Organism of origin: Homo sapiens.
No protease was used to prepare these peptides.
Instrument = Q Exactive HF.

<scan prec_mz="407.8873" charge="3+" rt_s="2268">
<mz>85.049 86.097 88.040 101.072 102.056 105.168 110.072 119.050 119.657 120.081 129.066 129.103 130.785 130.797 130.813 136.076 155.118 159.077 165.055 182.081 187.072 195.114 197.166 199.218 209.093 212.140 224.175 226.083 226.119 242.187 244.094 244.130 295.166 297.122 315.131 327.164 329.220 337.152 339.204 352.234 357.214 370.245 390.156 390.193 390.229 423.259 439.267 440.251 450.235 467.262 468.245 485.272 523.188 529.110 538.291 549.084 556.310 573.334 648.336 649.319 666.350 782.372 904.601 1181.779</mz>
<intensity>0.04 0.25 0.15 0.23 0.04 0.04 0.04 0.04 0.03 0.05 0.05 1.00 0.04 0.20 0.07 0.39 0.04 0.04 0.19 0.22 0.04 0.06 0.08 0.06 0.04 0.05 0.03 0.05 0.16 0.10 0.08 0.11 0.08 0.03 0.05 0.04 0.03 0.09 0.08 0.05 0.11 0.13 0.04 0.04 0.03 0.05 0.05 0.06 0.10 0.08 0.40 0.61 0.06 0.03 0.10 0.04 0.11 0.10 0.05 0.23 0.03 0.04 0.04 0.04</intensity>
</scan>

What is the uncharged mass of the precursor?
Neutral mass = 3 × (m/z − 1.00728) = 1220.640 Da.

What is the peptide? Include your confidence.
KIQDAQDKLY
Probability: 0.99

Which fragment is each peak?
imm. L/I at 86.097 | imm. D at 88.040 | imm. Q at 101.072 | imm. Y at 136.076 | internal DA-CO at 159.077 | y1 at 182.081 | internal DA at 187.072 | b2-H2O at 224.175 | b2 at 242.187 | internal QD at 244.094 | internal DK at 244.130 | y2 at 295.166 | internal QDA at 315.131 | b3-H2O at 352.234 | internal DKL at 357.214 | b3 at 370.245 | y3 at 423.259 | b4-H2O at 467.262 | b4-NH3 at 468.245 | b4 at 485.272 | y4 at 538.291 | b5 at 556.310 | y5-H2O at 648.336 | y5-NH3 at 649.319 | y5 at 666.350 | b7-NH3 at 782.372

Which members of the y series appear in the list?
y1, y2, y3, y4 and y5.